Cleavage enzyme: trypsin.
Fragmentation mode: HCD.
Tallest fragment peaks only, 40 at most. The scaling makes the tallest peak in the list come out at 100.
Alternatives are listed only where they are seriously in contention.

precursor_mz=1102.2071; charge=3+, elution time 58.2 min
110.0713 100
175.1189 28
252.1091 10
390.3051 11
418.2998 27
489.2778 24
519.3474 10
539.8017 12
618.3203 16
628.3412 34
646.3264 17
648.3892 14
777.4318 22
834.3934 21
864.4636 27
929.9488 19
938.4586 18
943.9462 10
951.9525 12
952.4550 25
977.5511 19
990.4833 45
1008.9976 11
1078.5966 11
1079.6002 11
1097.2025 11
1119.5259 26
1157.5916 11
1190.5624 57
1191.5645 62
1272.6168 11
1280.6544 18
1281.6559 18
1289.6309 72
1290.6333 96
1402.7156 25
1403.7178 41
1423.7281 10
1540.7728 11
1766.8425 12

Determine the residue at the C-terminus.
R (arginine).

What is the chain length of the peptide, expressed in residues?
28 residues long.

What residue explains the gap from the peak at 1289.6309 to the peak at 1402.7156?
Spacing 113.0847 -> leucine or isoleucine (L/I), residue mass 113.0841.

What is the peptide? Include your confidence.
[TMTpro]-LTEESLTSDAANDNHIVAEGVSEESLNR
P(correct): 99%

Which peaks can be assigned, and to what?
110.0713 -> immonium H, 175.1189 -> y_1, 252.1091 -> int NH, 390.3051 -> a_1, 418.2998 -> b_1, 489.2778 -> y_4, 519.3474 -> b_2, 618.3203 -> y_5, 648.3892 -> b_3, 777.4318 -> b_4, 834.3934 -> y_7, 864.4636 -> b_5, 951.9525 -> b_15 2+, 952.4550 -> b_15 2+ isotope, 977.5511 -> b_6, 990.4833 -> y_9, 1078.5966 -> b_7, 1079.6002 -> b_7 isotope, 1119.5259 -> y_10, 1190.5624 -> y_11, 1191.5645 -> y_11 isotope, 1272.6168 -> y_12-NH3, 1280.6544 -> b_9, 1281.6559 -> b_9 isotope, 1289.6309 -> y_12, 1290.6333 -> y_12 isotope, 1402.7156 -> y_13, 1403.7178 -> y_13 isotope